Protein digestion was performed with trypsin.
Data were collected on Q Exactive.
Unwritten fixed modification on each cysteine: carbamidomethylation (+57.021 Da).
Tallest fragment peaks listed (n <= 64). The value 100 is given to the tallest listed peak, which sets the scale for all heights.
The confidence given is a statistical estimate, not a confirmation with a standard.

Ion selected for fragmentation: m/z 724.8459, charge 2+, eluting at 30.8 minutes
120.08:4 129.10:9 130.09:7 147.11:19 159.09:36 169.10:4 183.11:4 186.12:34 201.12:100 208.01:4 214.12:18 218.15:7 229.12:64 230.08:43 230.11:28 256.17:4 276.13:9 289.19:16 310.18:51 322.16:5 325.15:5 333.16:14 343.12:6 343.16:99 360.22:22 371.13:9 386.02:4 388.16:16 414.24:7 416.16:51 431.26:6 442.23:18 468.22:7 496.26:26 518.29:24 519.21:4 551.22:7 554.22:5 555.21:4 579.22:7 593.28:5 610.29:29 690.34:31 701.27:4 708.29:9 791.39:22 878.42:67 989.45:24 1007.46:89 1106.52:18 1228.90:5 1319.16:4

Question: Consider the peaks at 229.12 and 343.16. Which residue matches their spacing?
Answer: Peak-to-peak difference 114.04; matches asparagine (N), residue mass 114.04.

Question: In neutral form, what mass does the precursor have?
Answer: Multiplying (m/z − 1.00728) by 2 gives a neutral mass of 1447.677 Da.

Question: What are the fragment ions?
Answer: 147.11 -> y1 | 218.15 -> y2 | 289.19 -> y3 | 360.22 -> y4 | 431.26 -> y5 | 518.29 -> y6 | 690.34 -> y8 | 791.39 -> y9 | 878.42 -> y10 | 1007.46 -> y11 | 229.12 -> b2 | 343.16 -> b3 | 442.23 -> b4 | 129.10 -> y1-H2O | 130.09 -> y1-NH3 | 414.24 -> y5-NH3 | 989.45 -> y11-H2O | 325.15 -> b3-H2O | 201.12 -> a2 | 186.12 -> int. NV-CO | 214.12 -> int. NV | 230.11 -> int. SAA

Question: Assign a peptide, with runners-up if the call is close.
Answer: DLNVESTGDSAAAAK (almost certain, 99%)

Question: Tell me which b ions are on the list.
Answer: b2, b3 and b4.

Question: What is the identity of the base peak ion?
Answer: You are looking at a2 at m/z 201.12, which corresponds to the first 2 residues (DL), charge 1+, minus CO.